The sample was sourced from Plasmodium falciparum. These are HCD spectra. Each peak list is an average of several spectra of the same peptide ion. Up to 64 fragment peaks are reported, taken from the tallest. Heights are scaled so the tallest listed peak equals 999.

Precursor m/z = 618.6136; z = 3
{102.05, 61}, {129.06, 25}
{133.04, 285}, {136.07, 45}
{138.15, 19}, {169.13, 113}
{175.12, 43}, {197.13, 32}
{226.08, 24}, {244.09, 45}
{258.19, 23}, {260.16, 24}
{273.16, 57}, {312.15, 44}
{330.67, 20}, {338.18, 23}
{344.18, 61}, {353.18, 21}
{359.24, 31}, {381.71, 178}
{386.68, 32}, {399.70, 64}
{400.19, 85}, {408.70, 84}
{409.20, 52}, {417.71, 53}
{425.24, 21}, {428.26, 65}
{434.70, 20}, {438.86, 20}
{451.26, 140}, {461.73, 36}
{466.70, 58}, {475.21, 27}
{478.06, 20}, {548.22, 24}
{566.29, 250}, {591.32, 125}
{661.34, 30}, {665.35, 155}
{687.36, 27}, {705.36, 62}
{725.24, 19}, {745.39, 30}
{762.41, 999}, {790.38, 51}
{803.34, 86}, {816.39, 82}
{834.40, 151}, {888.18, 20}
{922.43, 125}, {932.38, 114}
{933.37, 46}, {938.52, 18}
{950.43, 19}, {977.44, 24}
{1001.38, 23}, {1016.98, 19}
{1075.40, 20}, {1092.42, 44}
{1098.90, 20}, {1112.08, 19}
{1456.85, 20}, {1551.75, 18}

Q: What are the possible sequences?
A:
1. [+144.1021]-LTS[+79.9663]YNEC[+57.0215]PVDLYR [95%]

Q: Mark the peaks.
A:
- 175.12: y1
- 338.18: y2
- 451.26: y3
- 566.29: y4
- 665.35: y5
- 762.41: y6
- 381.71: y6++
- 922.43: y7
- 461.73: y7++
- 258.19: b1
- 359.24: b2
- 803.34: b5
- 932.38: b6
- 1092.42: b7
- 745.39: y6-NH3
- 428.26: b3-H3PO4
- 591.32: b4-H3PO4
- 705.36: b5-H3PO4
- 834.40: b6-H3PO4
- 1075.40: b7-NH3
- 169.13: internal PV-CO
- 197.13: internal PV
- 226.08: internal NE-H2O
- 244.09: internal NE
- 312.15: internal PVD
- 102.05: imm(E)
- 133.04: imm(C(cam))
- 136.07: imm(Y)
- 933.37: b6 M+1

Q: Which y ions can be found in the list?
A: y1, y2, y3, y4, y5, y6 and y7.